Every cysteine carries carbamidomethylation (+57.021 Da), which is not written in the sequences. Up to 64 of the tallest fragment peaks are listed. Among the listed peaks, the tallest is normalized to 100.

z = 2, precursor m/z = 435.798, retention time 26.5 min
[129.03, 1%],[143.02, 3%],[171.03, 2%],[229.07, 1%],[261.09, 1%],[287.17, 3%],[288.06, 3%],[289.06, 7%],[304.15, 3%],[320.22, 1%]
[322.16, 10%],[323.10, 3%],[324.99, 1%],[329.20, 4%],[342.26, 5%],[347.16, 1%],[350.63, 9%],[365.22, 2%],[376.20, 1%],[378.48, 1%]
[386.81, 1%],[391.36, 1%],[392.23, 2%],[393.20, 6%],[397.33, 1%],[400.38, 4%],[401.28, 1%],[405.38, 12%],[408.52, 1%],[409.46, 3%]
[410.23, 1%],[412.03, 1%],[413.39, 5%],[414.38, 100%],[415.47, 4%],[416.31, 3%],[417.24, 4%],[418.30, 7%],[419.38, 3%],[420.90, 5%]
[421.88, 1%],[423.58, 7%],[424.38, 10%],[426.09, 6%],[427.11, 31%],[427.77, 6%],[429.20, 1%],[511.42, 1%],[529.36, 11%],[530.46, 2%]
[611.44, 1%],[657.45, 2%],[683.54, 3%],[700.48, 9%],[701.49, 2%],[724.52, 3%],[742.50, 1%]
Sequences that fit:
* AVK[Carbamyl]IRLK (probable, 85%)
PTMs: carbamylation on K3 | Formula: C39H75N13O9 | Monoisotopic mass: 869.5811 Da | Matched intensity: 25% | Bonds covered: 4 of 6 | Source protein: Small ribosomal subunit protein bS16 (rpsP, P21474) | Location: 2-8 | Neutral mass: 869.581 Da | Stretches of unproven order: I4-L6
Annotated peaks:
143.02 → a2
342.26 → b3
350.63 → y5++
400.38 → y6++
427.11 → precursor-H2O++
529.36 → y4
530.46 → y4 isotope
683.54 → y5-NH3
700.48 → y5
701.49 → y5 isotope
724.52 → b6

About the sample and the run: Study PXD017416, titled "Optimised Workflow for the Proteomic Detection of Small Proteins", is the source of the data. Biological source: Bacillus subtilis subsp. subtilis str. 168. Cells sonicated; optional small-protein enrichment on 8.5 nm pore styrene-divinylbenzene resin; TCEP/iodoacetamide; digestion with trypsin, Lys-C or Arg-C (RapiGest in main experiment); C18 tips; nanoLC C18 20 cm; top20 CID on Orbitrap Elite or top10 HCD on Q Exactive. The sample: strain: 168 trp+; material: cells; extract: Lys-C digest; method: LTQ Orbitrap Elite, CID. Digestion: trypsin. Fragmentation mode: CID. Fragments were measured at unit resolution, so match them within 0.5 m/z.